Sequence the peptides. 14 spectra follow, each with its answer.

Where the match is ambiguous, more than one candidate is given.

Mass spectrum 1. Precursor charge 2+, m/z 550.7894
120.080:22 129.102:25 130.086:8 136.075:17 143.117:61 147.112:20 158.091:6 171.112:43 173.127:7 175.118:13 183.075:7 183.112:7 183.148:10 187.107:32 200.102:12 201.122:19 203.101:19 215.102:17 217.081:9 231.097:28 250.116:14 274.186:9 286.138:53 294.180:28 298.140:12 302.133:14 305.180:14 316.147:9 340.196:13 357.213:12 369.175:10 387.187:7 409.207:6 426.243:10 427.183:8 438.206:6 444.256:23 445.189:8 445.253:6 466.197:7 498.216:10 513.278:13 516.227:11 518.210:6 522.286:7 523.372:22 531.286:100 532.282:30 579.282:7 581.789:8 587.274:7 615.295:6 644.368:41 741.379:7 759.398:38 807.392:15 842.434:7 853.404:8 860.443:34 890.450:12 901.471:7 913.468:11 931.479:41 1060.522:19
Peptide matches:
1. AQEHIIDFK, 90%
Molecular formula: C50H77N13O15 | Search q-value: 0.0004 | Organism: Caenorhabditis elegans | Residues whose order the peaks leave open: A1-Q2, E3-H4
Peak assignments: 294.180 -> y2, 129.102 -> y1-H2O, 120.080 -> immonium F, 147.112 -> y1, 807.392 -> b7, 200.102 -> b2, 130.086 -> y1-NH3, 183.075 -> b2-NH3, 901.471 -> y7, 522.286 -> y4, 579.282 -> b5, 466.197 -> b4, 438.206 -> a4, 409.207 -> y3

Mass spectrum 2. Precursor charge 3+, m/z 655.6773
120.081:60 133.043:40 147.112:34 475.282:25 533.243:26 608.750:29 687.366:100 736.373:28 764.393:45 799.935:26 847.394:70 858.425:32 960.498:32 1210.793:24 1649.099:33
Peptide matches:
1. M[Oxidation]DKIIFLQIC[Carbamidomethyl]PDGASIK, 90%
Molecular formula: C87H145N21O26S2 | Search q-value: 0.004 | Organism: Caenorhabditis elegans | Residues whose order the peaks leave open: M1-F6, L7-Q8, P11-D12, G13-I16
Peak assignments: 687.366 -> y7, 847.394 -> y8, 120.081 -> immonium F, 764.393 -> b6, 133.043 -> immonium C(cam), 147.112 -> y1, 960.498 -> y9, 475.282 -> y5

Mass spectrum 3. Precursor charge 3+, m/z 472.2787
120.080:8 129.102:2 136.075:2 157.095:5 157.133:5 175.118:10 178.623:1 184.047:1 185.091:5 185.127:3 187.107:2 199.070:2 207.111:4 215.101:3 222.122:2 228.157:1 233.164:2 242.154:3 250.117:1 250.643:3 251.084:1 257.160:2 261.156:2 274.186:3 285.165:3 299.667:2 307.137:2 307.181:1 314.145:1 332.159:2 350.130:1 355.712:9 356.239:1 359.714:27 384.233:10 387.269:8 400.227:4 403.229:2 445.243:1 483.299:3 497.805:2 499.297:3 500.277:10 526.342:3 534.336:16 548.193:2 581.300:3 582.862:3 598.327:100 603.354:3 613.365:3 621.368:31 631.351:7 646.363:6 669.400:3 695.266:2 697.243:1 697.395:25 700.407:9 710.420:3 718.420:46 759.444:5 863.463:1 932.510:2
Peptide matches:
1. RQVVDVPSFIVR, 99%
Molecular formula: C64H107N19O17 | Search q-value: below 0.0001 | Organism: Caenorhabditis elegans | Residues whose order the peaks leave open: R1-Q2
Peak assignments: 598.327 -> b5, 718.420 -> y6, 621.368 -> y5, 359.714 -> y6++, 697.395 -> b6, 534.336 -> y4, 175.118 -> y1, 384.233 -> b3, 700.407 -> y6-H2O, 120.080 -> immonium F, 387.269 -> y3, 157.095 -> PS-CO internal, 185.091 -> PS internal, 274.186 -> y2, 581.300 -> b5-NH3, 483.299 -> b4, 285.165 -> b2, 242.154 -> b4++, 215.101 -> VD internal, 603.354 -> y5-H2O, 669.400 -> a6, 257.160 -> y2-NH3, 299.667 -> b5++, 332.159 -> PSF internal, 932.510 -> y8, 233.164 -> FI-CO internal, 261.156 -> FI internal, 187.107 -> VD-CO internal, 356.239 -> a3, 314.145 -> PSF-H2O internal, 863.463 -> b8-H2O, 445.243 -> PSFI internal

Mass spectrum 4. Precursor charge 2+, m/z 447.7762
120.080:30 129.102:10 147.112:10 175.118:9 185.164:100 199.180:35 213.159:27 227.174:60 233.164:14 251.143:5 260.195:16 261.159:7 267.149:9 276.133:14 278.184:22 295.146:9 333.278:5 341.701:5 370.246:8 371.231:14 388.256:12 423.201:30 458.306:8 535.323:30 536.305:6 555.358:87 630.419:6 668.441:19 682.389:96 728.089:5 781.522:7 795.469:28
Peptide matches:
1. VLFFQLK, 99%
Molecular formula: C46H71N9O9 | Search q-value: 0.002 | Organism: Caenorhabditis elegans | Residues whose order the peaks leave open: none
Peak assignments: 185.164 -> a2, 682.389 -> y5, 120.080 -> immonium F, 423.201 -> FFQ internal, 535.323 -> y4, 795.469 -> y6, 213.159 -> b2, 260.195 -> y2, 233.164 -> LF-CO internal, 371.231 -> y3-NH3, 276.133 -> FQ internal, 388.256 -> y3, 147.112 -> y1, 129.102 -> y1-H2O, 267.149 -> FF-CO internal, 295.146 -> FF internal, 370.246 -> y3-H2O, 261.159 -> LF internal, 341.701 -> y5++

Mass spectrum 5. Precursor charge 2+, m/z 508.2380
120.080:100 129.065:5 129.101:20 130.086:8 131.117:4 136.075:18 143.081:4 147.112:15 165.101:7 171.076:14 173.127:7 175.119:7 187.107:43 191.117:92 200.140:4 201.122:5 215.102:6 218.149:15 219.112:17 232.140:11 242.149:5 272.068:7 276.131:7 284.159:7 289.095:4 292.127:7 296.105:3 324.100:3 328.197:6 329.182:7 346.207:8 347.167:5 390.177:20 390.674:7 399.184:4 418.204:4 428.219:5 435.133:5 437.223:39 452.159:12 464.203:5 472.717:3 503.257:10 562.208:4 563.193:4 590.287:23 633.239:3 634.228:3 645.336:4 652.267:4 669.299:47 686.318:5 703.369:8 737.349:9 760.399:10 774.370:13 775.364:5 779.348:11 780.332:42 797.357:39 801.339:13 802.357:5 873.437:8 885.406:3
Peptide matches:
1. AFQC[Carbamidomethyl]YQAK, 99%
Molecular formula: C45H66N12O13S | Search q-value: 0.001 | Organism: Caenorhabditis elegans | Residues whose order the peaks leave open: C4-Y5
Peak assignments: 120.080 -> immonium F, 191.117 -> a2, 669.299 -> y5, 780.332 -> y6-NH3, 797.357 -> y6, 129.101 -> y1-H2O, 136.075 -> immonium Y, 219.112 -> b2, 218.149 -> y2, 147.112 -> y1, 452.159 -> QC[Carbamidomethyl]Y internal, 130.086 -> y1-NH3, 346.207 -> y3, 292.127 -> YQ internal, 276.131 -> FQ internal, 329.182 -> y3-NH3, 328.197 -> y3-H2O, 464.203 -> y7-NH3++, 347.167 -> b3, 201.122 -> y2-NH3, 399.184 -> y6++, 289.095 -> QC[Carbamidomethyl] internal, 200.140 -> y2-H2O, 652.267 -> y5-NH3, 324.100 -> C[Carbamidomethyl]Y internal, 472.717 -> y7++, 296.105 -> C[Carbamidomethyl]Y-CO internal

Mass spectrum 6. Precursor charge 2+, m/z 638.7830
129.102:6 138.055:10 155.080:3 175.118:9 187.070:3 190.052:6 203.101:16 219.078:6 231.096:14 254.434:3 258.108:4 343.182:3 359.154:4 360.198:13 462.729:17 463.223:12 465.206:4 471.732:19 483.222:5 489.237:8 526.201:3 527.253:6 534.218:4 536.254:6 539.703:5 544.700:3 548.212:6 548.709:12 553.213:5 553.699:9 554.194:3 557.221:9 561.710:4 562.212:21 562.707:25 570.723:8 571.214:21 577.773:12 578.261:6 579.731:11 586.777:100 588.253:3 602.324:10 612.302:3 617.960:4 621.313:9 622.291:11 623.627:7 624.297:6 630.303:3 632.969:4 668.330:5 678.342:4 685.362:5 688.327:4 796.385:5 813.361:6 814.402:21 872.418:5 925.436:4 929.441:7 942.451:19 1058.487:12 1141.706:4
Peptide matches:
1. AM[Oxidation]EGPSENQAAR, 90%
Molecular formula: C49H81N17O21S | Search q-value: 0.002 | Organism: Caenorhabditis elegans | Residues whose order the peaks leave open: A1-M2, P5-S6, E7-A11
Peak assignments: 571.214 -> b6-H2O, 1058.487 -> y10, 175.118 -> y1, 929.441 -> y9, 219.078 -> b2, 872.418 -> y8, 688.327 -> y6, 155.080 -> b2-CH4SO

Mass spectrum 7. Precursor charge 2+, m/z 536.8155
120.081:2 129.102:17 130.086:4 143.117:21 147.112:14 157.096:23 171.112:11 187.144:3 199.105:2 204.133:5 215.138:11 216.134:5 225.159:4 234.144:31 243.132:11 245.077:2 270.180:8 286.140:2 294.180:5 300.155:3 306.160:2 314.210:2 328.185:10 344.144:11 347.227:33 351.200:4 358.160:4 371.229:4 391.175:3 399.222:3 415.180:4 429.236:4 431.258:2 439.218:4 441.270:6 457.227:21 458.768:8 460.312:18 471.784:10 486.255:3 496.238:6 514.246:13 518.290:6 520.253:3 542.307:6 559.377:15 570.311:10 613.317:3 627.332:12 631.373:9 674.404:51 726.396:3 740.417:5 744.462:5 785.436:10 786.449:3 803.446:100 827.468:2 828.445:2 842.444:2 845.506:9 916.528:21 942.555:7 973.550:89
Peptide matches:
1. VGIEDVIISK, 99%
Molecular formula: C48H85N11O16 | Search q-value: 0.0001 | Organism: Caenorhabditis elegans | Residues whose order the peaks leave open: none
Peak assignments: 803.446 -> y7, 973.550 -> y9, 674.404 -> y6, 347.227 -> y3, 234.144 -> y2, 157.096 -> b2, 916.528 -> y8, 143.117 -> GI-CO internal, 457.227 -> IEDV internal, 460.312 -> y4, 129.102 -> a2, 559.377 -> y5, 147.112 -> y1, 514.246 -> b5, 243.132 -> IE internal, 215.138 -> IE-CO internal, 344.144 -> EDV internal, 171.112 -> GI internal, 785.436 -> y7-H2O, 328.185 -> DVI internal, 270.180 -> b3, 458.768 -> y8++, 496.238 -> b5-H2O, 441.270 -> DVII internal, 216.134 -> y2-H2O, 415.180 -> GIED internal, 358.160 -> IED internal, 371.229 -> a4, 130.086 -> y1-NH3, 613.317 -> b6, 486.255 -> a5, 300.155 -> GIE internal, 399.222 -> b4, 726.396 -> b7, 245.077 -> ED internal

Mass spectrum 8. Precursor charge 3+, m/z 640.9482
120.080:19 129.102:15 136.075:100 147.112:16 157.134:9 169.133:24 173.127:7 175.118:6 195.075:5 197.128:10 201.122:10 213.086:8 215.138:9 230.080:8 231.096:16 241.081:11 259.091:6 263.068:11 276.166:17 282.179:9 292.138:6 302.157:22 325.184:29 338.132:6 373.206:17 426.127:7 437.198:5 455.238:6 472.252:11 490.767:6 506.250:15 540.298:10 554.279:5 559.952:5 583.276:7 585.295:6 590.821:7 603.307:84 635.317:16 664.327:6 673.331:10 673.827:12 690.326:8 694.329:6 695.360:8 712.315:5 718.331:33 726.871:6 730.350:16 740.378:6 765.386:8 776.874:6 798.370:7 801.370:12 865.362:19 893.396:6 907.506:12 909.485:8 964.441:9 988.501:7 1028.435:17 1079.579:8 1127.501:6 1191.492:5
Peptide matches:
1. EEPVQFYYM[Oxidation]DPTETR, 99%
Molecular formula: C85H121N19O30S | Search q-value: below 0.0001 | Organism: Caenorhabditis elegans | Residues whose order the peaks leave open: P3-Q5, T12-E13
Peak assignments: 136.075 -> immonium Y, 603.307 -> y5, 718.331 -> y6, 325.184 -> PVQ internal, 169.133 -> PV-CO internal, 302.157 -> y5++, 120.080 -> immonium F, 865.362 -> y7, 276.166 -> y2, 1028.435 -> y8, 635.317 -> PVQFY internal, 231.096 -> a2, 506.250 -> y4, 801.370 -> y7-CH4SO, 472.252 -> PVQF internal, 241.081 -> b2-H2O, 263.068 -> M[Oxidation]D internal, 197.128 -> PV internal, 213.086 -> DP internal, 583.276 -> b5, 893.396 -> b7, 259.091 -> b2, 585.295 -> y5-H2O, 175.118 -> y1, 1127.501 -> y9-CH4SO, 338.132 -> b3-H2O, 437.198 -> b4-H2O, 1191.492 -> y9

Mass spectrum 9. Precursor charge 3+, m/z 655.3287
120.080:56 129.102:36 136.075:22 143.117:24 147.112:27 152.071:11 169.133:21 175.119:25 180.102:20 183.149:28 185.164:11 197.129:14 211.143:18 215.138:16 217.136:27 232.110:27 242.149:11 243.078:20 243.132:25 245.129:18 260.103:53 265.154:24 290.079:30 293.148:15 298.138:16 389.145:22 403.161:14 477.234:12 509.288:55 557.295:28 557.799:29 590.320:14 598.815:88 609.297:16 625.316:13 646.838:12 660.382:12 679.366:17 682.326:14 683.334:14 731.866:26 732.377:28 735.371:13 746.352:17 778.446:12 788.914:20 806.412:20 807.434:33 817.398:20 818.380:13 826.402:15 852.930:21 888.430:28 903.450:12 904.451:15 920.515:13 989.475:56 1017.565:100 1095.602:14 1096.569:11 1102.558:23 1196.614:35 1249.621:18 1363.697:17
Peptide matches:
1. VC[Carbamidomethyl]EIVNFLTAAHGQNYK, 99%
Molecular formula: C87H134N24O26S | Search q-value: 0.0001 | Organism: Caenorhabditis elegans | Residues whose order the peaks leave open: V1-C2, G13-Y16
Peak assignments: 120.080 -> immonium F, 989.475 -> y9, 260.103 -> b2, 129.102 -> y1-H2O, 888.430 -> y8, 147.112 -> y1, 232.110 -> a2, 731.866 -> y13++, 1102.558 -> y10, 136.075 -> immonium Y, 389.145 -> b3, 852.930 -> y15++, 817.398 -> y7, 1249.621 -> y11, 746.352 -> y6, 609.297 -> y5, 293.148 -> y2-NH3, 403.161 -> C[Carbamidomethyl]EI internal, 682.326 -> y12++, 625.316 -> y11++

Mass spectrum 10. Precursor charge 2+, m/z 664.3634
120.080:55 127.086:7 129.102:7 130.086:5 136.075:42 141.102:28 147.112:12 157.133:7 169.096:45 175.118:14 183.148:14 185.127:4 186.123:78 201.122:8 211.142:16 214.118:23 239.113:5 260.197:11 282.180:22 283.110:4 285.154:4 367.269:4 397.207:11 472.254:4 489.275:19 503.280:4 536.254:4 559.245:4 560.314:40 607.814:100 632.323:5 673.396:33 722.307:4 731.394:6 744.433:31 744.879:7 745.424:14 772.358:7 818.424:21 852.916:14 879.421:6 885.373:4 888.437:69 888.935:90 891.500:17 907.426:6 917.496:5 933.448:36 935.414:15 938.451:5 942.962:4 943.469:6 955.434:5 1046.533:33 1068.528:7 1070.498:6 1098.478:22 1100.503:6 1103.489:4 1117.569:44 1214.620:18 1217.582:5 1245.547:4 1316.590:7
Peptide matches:
1. IPALDSVENELK, 90%
Molecular formula: C58H98N14O21 | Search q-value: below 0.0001 | Organism: Caenorhabditis elegans | Residues whose order the peaks leave open: N9-E10
Peak assignments: 607.814 -> y11++, 1117.569 -> y10, 933.448 -> y8, 1046.533 -> y9, 282.180 -> b3, 818.424 -> y7, 1214.620 -> y11, 211.142 -> b2, 183.148 -> a2, 147.112 -> y1, 260.197 -> y2, 397.207 -> PALD internal, 129.102 -> y1-H2O, 731.394 -> y6, 632.323 -> y5, 130.086 -> y1-NH3, 503.280 -> y4

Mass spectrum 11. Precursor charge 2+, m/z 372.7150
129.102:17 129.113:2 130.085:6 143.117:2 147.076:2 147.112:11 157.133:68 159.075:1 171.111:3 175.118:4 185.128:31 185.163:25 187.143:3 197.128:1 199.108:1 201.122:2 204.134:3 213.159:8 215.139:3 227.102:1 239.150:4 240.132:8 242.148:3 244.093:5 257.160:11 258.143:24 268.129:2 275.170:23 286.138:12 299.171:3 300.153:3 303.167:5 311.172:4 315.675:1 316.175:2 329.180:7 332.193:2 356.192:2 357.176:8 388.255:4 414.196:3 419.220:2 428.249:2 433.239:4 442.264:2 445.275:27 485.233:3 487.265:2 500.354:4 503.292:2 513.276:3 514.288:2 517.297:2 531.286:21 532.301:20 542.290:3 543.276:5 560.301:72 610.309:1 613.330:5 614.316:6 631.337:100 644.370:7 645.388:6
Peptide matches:
1. IADGIQK, 99%
Molecular formula: C32H57N9O11 | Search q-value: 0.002 | Residues whose order the peaks leave open: none
Peak assignments: 631.337 -> y6, 560.301 -> y5, 157.133 -> a2, 185.128 -> b2, 445.275 -> y4, 258.143 -> y2-NH3, 275.170 -> y2, 129.102 -> y1-H2O, 286.138 -> DGI internal, 147.112 -> y1, 257.160 -> y2-H2O, 357.176 -> b4, 329.180 -> a4, 130.085 -> y1-NH3, 614.316 -> y6-NH3, 543.276 -> y5-NH3, 244.093 -> ADG internal, 613.330 -> y6-H2O, 388.255 -> y3, 300.153 -> b3, 542.290 -> y5-H2O, 171.111 -> GI internal, 242.148 -> IQ internal, 414.196 -> DGIQ internal, 299.171 -> GIQ internal, 428.249 -> y4-NH3, 143.117 -> GI-CO internal, 316.175 -> y6++

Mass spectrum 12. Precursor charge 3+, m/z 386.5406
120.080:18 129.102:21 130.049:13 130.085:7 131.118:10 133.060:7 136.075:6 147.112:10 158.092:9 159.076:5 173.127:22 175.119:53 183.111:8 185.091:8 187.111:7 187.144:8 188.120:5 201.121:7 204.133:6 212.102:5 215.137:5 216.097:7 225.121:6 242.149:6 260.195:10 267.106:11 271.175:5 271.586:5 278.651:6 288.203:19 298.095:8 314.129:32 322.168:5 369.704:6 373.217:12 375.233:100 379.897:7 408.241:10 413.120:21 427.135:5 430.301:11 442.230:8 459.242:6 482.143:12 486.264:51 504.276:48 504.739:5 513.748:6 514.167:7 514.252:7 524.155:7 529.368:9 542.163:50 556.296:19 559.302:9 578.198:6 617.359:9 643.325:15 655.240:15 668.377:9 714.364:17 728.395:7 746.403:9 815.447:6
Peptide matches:
1. LQTTASPFHR, 99%
Molecular formula: C51H80N16O15 | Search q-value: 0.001 | Organism: Caenorhabditis elegans | Residues whose order the peaks leave open: L1-Q2, F8-H9
Peak assignments: 175.119 -> y1, 556.296 -> y4, 120.080 -> immonium F, 714.364 -> y6, 643.325 -> y5, 158.092 -> y1-NH3, 514.252 -> y9-NH3++, 513.748 -> y9-H2O++, 225.121 -> b2-NH3, 278.651 -> y4++, 242.149 -> b2, 459.242 -> y3, 322.168 -> y5++

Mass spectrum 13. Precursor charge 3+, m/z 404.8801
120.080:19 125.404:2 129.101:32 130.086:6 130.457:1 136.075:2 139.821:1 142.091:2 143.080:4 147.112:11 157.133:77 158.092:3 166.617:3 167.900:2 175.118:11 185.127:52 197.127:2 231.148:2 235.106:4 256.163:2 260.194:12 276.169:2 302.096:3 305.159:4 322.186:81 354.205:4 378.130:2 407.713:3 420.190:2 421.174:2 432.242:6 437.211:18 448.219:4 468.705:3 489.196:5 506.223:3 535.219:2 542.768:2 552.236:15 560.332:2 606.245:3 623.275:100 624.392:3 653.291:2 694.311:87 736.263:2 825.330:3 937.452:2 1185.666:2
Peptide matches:
1. KFDDFKGDLK, 90%
Molecular formula: C56H85N13O17 | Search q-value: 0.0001 | Organism: Caenorhabditis elegans | Residues whose order the peaks leave open: G7-D8
Peak assignments: 129.101 -> y1-H2O, 120.080 -> immonium F, 260.194 -> y2, 147.112 -> y1, 130.086 -> y1-NH3, 432.242 -> y4, 489.196 -> b4-NH3, 354.205 -> y6++, 468.705 -> b8-NH3++, 506.223 -> b4, 937.452 -> y8, 542.768 -> y9++, 276.169 -> b2, 653.291 -> b5, 560.332 -> y5

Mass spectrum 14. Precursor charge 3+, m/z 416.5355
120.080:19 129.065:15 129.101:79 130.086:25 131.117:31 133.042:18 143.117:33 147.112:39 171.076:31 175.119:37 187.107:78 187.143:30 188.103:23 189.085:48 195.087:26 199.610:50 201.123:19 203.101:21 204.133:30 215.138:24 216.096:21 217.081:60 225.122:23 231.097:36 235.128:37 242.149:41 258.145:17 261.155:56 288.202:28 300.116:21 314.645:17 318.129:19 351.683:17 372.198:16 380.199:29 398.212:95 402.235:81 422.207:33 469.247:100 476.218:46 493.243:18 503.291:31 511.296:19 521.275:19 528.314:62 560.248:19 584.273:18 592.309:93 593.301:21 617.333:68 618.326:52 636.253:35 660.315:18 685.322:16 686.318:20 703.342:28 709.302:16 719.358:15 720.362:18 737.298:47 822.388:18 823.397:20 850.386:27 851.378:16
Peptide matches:
1. GRFDC[Carbamidomethyl]TIHGGK, 99%
Molecular formula: C52H82N18O16S | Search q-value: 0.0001 | Organism: Caenorhabditis elegans | Residues whose order the peaks leave open: G1-D4
Peak assignments: 398.212 -> y4, 129.101 -> y1-H2O, 187.107 -> y2-NH3, 261.155 -> y3, 199.610 -> y4++, 737.298 -> b6, 476.218 -> b4, 147.112 -> y1, 636.253 -> b5, 204.133 -> y2, 850.386 -> b7, 130.086 -> y1-NH3, 511.296 -> y5, 120.080 -> immonium F, 822.388 -> a7, 133.042 -> immonium C(cam), 709.302 -> a6

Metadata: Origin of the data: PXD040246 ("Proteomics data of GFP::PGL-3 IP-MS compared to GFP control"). This one is from Caenorhabditis elegans. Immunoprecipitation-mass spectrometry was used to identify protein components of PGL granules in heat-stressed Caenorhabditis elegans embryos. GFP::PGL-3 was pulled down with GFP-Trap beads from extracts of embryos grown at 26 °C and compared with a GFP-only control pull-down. Digestion was done with trypsin. The instrument was Orbitrap Exploris 480, and the fragmentation method was HCD.